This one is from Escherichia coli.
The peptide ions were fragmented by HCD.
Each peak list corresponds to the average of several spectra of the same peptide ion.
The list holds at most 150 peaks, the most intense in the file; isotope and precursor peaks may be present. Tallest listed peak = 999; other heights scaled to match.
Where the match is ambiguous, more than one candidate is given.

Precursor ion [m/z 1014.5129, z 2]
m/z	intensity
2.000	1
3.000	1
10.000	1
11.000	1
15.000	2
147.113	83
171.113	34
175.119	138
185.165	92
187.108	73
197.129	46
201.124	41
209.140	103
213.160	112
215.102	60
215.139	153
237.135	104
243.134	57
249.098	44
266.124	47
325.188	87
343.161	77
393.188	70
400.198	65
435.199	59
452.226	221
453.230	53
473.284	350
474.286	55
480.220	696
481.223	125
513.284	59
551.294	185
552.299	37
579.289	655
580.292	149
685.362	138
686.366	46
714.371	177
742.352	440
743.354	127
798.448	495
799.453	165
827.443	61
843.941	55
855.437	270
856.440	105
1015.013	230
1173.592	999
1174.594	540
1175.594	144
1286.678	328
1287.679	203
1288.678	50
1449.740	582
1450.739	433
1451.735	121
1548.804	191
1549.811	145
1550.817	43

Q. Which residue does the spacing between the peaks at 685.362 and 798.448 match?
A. Measured gap 113.086 versus residue mass 113.084: a match to leucine or isoleucine (L/I).

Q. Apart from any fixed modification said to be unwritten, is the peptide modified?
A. The answer is no.

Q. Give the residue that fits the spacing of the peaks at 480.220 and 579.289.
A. The spacing of 99.069 matches valine (V), whose residue mass is 99.068.

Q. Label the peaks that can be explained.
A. 175.12 -> y1 +R; 473.28 -> y4 +ALN; 685.36 -> y6 +PD; 798.45 -> y7 +L; 1173.59 -> y10 +PYD; 1286.68 -> y11 +L; 1449.74 -> y12 +Y; 1548.80 -> y13 +V; 215.10 -> b2 +DV; 343.16 -> b3 +Q; 480.22 -> b4 +H; 579.29 -> b5 +V; 742.35 -> b6 +Y; 855.44 -> b7 +L; 187.11 -> a2; 452.23 -> a4; 551.29 -> a5; 827.44 -> a7; 209.14 -> int HV-CO; 237.14 -> int HV; 266.12 -> int QH; 400.20 -> int HVY; 513.28 -> int HVYL; 453.23 -> a4 isotope; 474.29 -> y4 isotope; 481.22 -> b4 isotope; 552.30 -> a5 isotope; 580.29 -> b5 isotope; 686.37 -> y6 isotope; 743.35 -> b6 isotope; 799.45 -> y7 isotope; 856.44 -> b7 isotope; 1174.59 -> y10 isotope; 1175.59 -> y10 2nd isotope; 1287.68 -> y11 isotope; 1288.68 -> y11 2nd isotope; 1450.74 -> y12 isotope; 1451.74 -> y12 2nd isotope; 1549.81 -> y13 isotope; 1550.82 -> y13 2nd isotope

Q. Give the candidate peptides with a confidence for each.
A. DVQHVYLPYDLPDALNR
Estimated probability: 99%